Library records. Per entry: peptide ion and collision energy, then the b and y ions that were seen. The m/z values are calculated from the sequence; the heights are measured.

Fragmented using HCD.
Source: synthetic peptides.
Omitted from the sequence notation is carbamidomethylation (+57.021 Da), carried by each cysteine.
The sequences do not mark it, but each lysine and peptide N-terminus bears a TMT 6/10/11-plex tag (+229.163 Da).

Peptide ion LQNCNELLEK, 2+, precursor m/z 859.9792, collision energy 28
m/z 343.254 h 72 id b1
m/z 376.276 h 100 id y1
m/z 471.313 h 47 id b2
m/z 505.318 h 46 id y2
m/z 585.356 h 18 id b3
m/z 618.402 h 35 id y3
m/z 688.856 h 2 id y9++
m/z 731.486 h 31 id y4
m/z 745.386 h 14 id b4
m/z 974.572 h 13 id y6
m/z 988.472 h 27 id b6
m/z 1101.556 h 20 id b7
m/z 1134.603 h 9 id y7
m/z 1214.640 h 18 id b8
m/z 1248.646 h 15 id y8
m/z 1343.683 h 19 id b9
m/z 1376.704 h 14 id y9

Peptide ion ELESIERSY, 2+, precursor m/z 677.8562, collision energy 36
m/z 182.081 h 38 id y1
m/z 269.113 h 22 id y2
m/z 359.213 h 50 id b1
m/z 425.214 h 24 id y3
m/z 472.297 h 29 id b2
m/z 543.803 h 36 id b7++
m/z 601.339 h 53 id b3
m/z 688.371 h 100 id b4
m/z 754.373 h 53 id y6
m/z 801.456 h 41 id b5
m/z 883.416 h 26 id y7
m/z 930.498 h 53 id b6
m/z 996.500 h 57 id y8

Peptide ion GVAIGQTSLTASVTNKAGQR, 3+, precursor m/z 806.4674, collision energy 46
m/z 175.119 h 22 id y1
m/z 287.192 h 38 id b1
m/z 303.178 h 4 id y2
m/z 360.199 h 7 id y3
m/z 386.260 h 61 id b2
m/z 431.236 h 10 id y4
m/z 457.297 h 100 id b3
m/z 570.381 h 61 id b4
m/z 627.403 h 34 id b5
m/z 755.461 h 22 id b6
m/z 856.509 h 8 id b7
m/z 902.537 h 4 id y6
m/z 943.541 h 10 id b8
m/z 1003.585 h 4 id y7
m/z 1189.685 h 7 id y9
m/z 1260.722 h 6 id y10
m/z 1361.770 h 3 id y11
m/z 1474.854 h 2 id y12

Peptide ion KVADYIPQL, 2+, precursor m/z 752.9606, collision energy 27
m/z 260.160 h 3 id y2
m/z 357.213 h 100 id y3
m/z 436.784 h 13 id b4++
m/z 470.297 h 2 id y4
m/z 518.316 h 12 id b5++
m/z 574.858 h 58 id b6++
m/z 587.428 h 1 id b1
m/z 623.384 h 8 id b7++
m/z 687.413 h 20 id b8++
m/z 757.534 h 1 id b3
m/z 872.561 h 6 id b4
m/z 1035.624 h 10 id b5
m/z 1148.708 h 54 id b6

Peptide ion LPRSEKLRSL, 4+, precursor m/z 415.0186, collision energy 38
m/z 132.102 h 16 id y1
m/z 219.134 h 12 id y2
m/z 298.708 h 20 id b3++
m/z 343.254 h 100 id b1
m/z 375.235 h 20 id y3
m/z 390.585 h 36 id b6+++
m/z 406.745 h 16 id b5++
m/z 423.292 h 20 id y5++
m/z 428.280 h 28 id b7+++
m/z 438.940 h 28 id y9+++
m/z 487.813 h 12 id y6++
m/z 488.319 h 20 id y4
m/z 531.329 h 52 id y7++

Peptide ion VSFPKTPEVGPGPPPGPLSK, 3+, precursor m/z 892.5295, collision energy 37
m/z 329.239 h 30 id b1
m/z 337.226 h 8 id y4++
m/z 365.737 h 2 id y5++
m/z 376.276 h 22 id y1
m/z 414.263 h 17 id y6++
m/z 416.271 h 24 id b2
m/z 462.789 h 77 id y7++
m/z 463.308 h 44 id y2
m/z 509.328 h 14 id b5++
m/z 511.316 h 49 id y8++
m/z 539.827 h 3 id y9++
m/z 559.852 h 35 id b6++
m/z 563.339 h 30 id b3
m/z 576.392 h 4 id y3
m/z 588.353 h 9 id y10++
m/z 608.379 h 2 id b7++
m/z 616.864 h 9 id y11++
m/z 660.392 h 2 id b4
m/z 666.398 h 1 id y12++
m/z 672.900 h 92 id b8++
m/z 722.434 h 40 id b9++
m/z 730.466 h 34 id y5
m/z 750.945 h 79 id b10++
m/z 779.446 h 3 id y14++
m/z 799.471 h 10 id b11++
m/z 827.519 h 94 id y6
m/z 827.982 h 100 id b12++
m/z 876.508 h 14 id b13++
m/z 924.572 h 84 id y7
m/z 1002.072 h 2 id b16++
m/z 1017.650 h 9 id b5
m/z 1021.624 h 35 id y8
m/z 1057.125 h 10 id y17++
m/z 1078.646 h 14 id y9
m/z 1118.697 h 14 id b6
m/z 1130.659 h 2 id y18++
m/z 1174.175 h 4 id y19++
m/z 1175.699 h 14 id y10
m/z 1232.720 h 17 id y11
m/z 1331.788 h 4 id y12
m/z 1344.793 h 11 id b8
m/z 1443.861 h 7 id b9
m/z 1500.883 h 10 id b10
m/z 1557.884 h 6 id y14
m/z 1654.957 h 5 id b12

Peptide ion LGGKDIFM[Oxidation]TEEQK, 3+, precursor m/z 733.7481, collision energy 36
m/z 343.254 h 17 id b1
m/z 376.276 h 24 id y1
m/z 400.276 h 4 id b2
m/z 407.781 h 5 id b4++
m/z 457.297 h 1 id b3
m/z 465.295 h 100 id b5++
m/z 504.334 h 21 id y2
m/z 521.837 h 25 id b6++
m/z 595.371 h 34 id b7++
m/z 633.377 h 21 id y3
m/z 668.889 h 10 id b8++
m/z 719.412 h 7 id b9++
m/z 762.419 h 24 id y4
m/z 783.934 h 6 id b10++
m/z 814.555 h 1 id b4
m/z 848.455 h 7 id b11++
m/z 863.467 h 21 id y5
m/z 912.484 h 4 id b12++
m/z 928.995 h 6 id y12++
m/z 1010.503 h 3 id y6
m/z 1042.666 h 5 id b6
m/z 1157.571 h 3 id y7
m/z 1189.734 h 5 id b7
m/z 1270.655 h 4 id y8
m/z 1823.961 h 3 id b12

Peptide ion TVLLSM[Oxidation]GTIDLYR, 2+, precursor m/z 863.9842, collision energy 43
m/z 175.119 h 61 id y1
m/z 331.218 h 79 id b1
m/z 338.182 h 12 id y2
m/z 430.286 h 80 id b2
m/z 451.266 h 100 id y3
m/z 543.370 h 71 id b3
m/z 566.293 h 6 id y4
m/z 656.454 h 30 id b4
m/z 679.377 h 10 id y5
m/z 743.486 h 16 id b5
m/z 780.425 h 2 id y6
m/z 837.446 h 11 id y7

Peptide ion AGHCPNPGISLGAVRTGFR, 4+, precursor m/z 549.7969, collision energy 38
m/z 120.081 h 25 id immonium F
m/z 175.119 h 51 id y1
m/z 248.147 h 23 id b3++
m/z 301.207 h 23 id b1
m/z 322.187 h 3 id y2
m/z 328.163 h 20 id b4++
m/z 358.229 h 69 id b2
m/z 379.209 h 5 id y3
m/z 403.735 h 2 id y7++
m/z 432.246 h 8 id y8++
m/z 433.711 h 9 id b6++
m/z 444.258 h 3 id y13+++
m/z 480.257 h 13 id y4
m/z 488.788 h 18 id y9++
m/z 495.288 h 100 id b3
m/z 510.748 h 3 id b8++
m/z 532.304 h 28 id y10++
m/z 588.846 h 16 id y11++
m/z 617.357 h 37 id y12++
m/z 636.358 h 5 id y5
m/z 655.318 h 24 id b4
m/z 665.883 h 94 id y13++
m/z 722.905 h 8 id y14++
m/z 771.431 h 12 id y15++
m/z 806.463 h 3 id y7
m/z 863.485 h 7 id y8
m/z 866.414 h 6 id b6
m/z 976.569 h 3 id y9
m/z 1063.601 h 5 id y10

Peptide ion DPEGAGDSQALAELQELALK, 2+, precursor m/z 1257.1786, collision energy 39
m/z 345.197 h 100 id b1
m/z 376.276 h 50 id y1
m/z 442.250 h 4 id b2
m/z 489.360 h 33 id y2
m/z 560.397 h 30 id y3
m/z 571.292 h 21 id b3
m/z 628.314 h 11 id b4
m/z 673.481 h 20 id y4
m/z 699.351 h 14 id b5
m/z 756.373 h 7 id b6
m/z 802.524 h 16 id y5
m/z 871.399 h 49 id b7
m/z 930.582 h 10 id y6
m/z 958.432 h 8 id b8
m/z 1043.666 h 11 id y7
m/z 1086.490 h 13 id b9
m/z 1157.527 h 24 id b10
m/z 1172.709 h 13 id y8
m/z 1243.746 h 12 id y9
m/z 1270.611 h 10 id b11
m/z 1341.648 h 9 id b12
m/z 1356.830 h 5 id y10
m/z 1427.867 h 5 id y11
m/z 1470.691 h 8 id b13

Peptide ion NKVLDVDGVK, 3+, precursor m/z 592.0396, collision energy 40
m/z 344.213 h 10 id b1
m/z 351.239 h 23 id b2++
m/z 376.276 h 40 id y1
m/z 400.773 h 24 id b3++
m/z 457.315 h 17 id b4++
m/z 475.344 h 9 id y2
m/z 514.829 h 100 id b5++
m/z 532.366 h 69 id y3
m/z 564.363 h 5 id b6++
m/z 621.877 h 30 id b7++
m/z 647.393 h 25 id y4
m/z 650.387 h 21 id b8++
m/z 699.922 h 6 id b9++
m/z 701.471 h 5 id b2
m/z 746.461 h 27 id y5
m/z 861.488 h 17 id y6
m/z 974.572 h 12 id y7
m/z 1028.651 h 15 id b5
m/z 1073.640 h 5 id y8
m/z 1242.746 h 11 id b7
m/z 1299.767 h 3 id b8

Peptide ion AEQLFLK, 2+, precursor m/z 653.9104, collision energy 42
m/z 301.207 h 47 id b1
m/z 376.276 h 86 id y1
m/z 430.250 h 69 id b2
m/z 489.360 h 46 id y2
m/z 558.308 h 100 id b3
m/z 636.428 h 39 id y3
m/z 671.393 h 64 id b4
m/z 749.512 h 19 id y4
m/z 818.461 h 43 id b5
m/z 877.571 h 8 id y5
m/z 931.545 h 11 id b6
m/z 1006.613 h 7 id y6

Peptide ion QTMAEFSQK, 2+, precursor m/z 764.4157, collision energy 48
m/z 358.229 h 100 id b1
m/z 376.276 h 34 id y1
m/z 459.276 h 61 id b2
m/z 504.334 h 9 id y2
m/z 590.317 h 42 id b3
m/z 591.366 h 11 id y3
m/z 661.354 h 25 id b4
m/z 738.435 h 8 id y4
m/z 790.397 h 21 id b5
m/z 937.465 h 2 id b6
m/z 938.514 h 2 id y6

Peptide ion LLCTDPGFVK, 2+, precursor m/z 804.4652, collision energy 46
m/z 343.254 h 100 id b1
m/z 376.276 h 54 id y1
m/z 456.338 h 36 id b2
m/z 475.344 h 20 id y2
m/z 616.369 h 14 id b3
m/z 622.413 h 7 id y3
m/z 679.434 h 8 id y4
m/z 717.417 h 4 id b4
m/z 776.487 h 31 id y5
m/z 832.444 h 25 id b5
m/z 929.496 h 1 id b6
m/z 986.518 h 3 id b7